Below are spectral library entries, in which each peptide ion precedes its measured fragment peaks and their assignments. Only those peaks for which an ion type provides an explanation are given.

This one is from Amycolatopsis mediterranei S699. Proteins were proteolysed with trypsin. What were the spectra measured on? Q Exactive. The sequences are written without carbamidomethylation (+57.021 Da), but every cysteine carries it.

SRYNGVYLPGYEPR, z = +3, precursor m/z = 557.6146
136.076 45 [imm(Y)]
155.082 7 [internal PG]
175.119 15 [y1]
272.171 33 [y2]
318.146 3 [internal PGY]
359.678 41 [y6^2]
564.276 7 [y4]
578.268 12 [b5]
621.298 29 [y5]
649.343 10 [a6]
677.338 32 [b6]
701.329 3 [y6-NH3]
718.352 100 [y6]
812.406 24 [a7]
831.431 3 [y7]
840.400 54 [b7]
925.492 18 [a8]
953.484 16 [b8]
994.500 6 [y8]
Certainty: 0.99

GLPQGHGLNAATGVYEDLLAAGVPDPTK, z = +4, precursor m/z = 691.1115
211.144 9 [internal LP]
213.087 4 [internal PD]
226.119 7 [internal PQ]
279.149 4 [y5^2]
293.113 11 [internal YE]
299.170 4 [internal LNA]
345.213 71 [y3]
408.141 28 [internal YED]
460.239 5 [y4]
473.253 5 [b10^2]
484.768 5 [y10^2]
557.292 100 [y5]
559.293 5 [b12^2]
578.792 5 [b13-H2O^2]
590.305 5 [b6]
637.335 9 [b14^2]
656.359 9 [y6]
713.383 67 [y7]
784.419 52 [y8]
785.407 24 [y15-H2O^2]
831.891 9 [b17-H2O^2]
840.895 12 [b17^2]
855.457 52 [y9]
888.429 10 [b18-H2O^2]
897.447 4 [b18^2]
945.490 4 [b10]
968.537 17 [y10]
1016.515 11 [b11]
1273.646 11 [b14]
Certainty: 0.99